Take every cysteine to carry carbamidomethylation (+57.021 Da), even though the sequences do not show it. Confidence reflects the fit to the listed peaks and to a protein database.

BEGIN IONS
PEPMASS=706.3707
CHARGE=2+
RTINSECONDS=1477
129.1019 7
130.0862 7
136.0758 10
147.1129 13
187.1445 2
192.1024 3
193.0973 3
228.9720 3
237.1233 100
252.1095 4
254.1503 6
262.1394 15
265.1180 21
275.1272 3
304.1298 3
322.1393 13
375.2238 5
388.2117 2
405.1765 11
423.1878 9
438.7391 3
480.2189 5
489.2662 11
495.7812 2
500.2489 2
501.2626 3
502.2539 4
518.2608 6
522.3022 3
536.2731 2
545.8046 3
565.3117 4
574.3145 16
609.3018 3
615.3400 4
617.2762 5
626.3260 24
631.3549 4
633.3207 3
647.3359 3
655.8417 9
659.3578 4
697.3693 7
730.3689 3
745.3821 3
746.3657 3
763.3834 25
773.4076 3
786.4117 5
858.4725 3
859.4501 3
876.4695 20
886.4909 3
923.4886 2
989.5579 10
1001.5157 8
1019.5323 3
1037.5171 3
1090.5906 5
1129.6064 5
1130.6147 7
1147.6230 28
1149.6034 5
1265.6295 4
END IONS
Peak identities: 129.10 y1-18, 130.09 y1-17, 136.08 imm(Y), 147.11 y1, 237.12 a2, 252.11 int. HN, 262.14 y2, 265.12 b2, 275.13 int. HH, 304.13 b3-18, 322.14 b3, 375.22 y3, 388.21 int. LHH, 405.18 b4-18, 423.19 b4, 438.74 y7^2, 480.22 int. HNLD, 489.27 y4, 502.25 int. LHHN, 518.26 b5-18, 536.27 b5, 545.80 y9^2, 565.31 y10-18^2, 574.31 y10^2, 609.30 y5-17, 626.33 y5, 633.32 b11^2, 647.34 y11-17^2, 655.84 y11^2, 697.37 p-18^2, 745.38 y6-18, 746.37 y6-17, 763.38 y6, 786.41 b7, 859.45 y7-17, 876.47 y7, 989.56 y8, 1037.52 b9, 1090.59 y9, 1129.61 y10-18, 1130.61 y10-18 M+1, 1147.62 y10, 1265.63 b11
Call: TYGTILHHNLDK, 99%
Modified residues: none
Formula: C63H98N18O19
Calculated mass: 1410.7256 Da
Share of listed intensity explained: 86%
Precursor neutral mass: 1410.727 Da

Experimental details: Experimental condition: organism: Metallosphaera javensis; material: whole cells; treatment: none (host monoculture). Digestion: trypsin. Fragmentation by HCD; spectra measured on Orbitrap Exploris 480.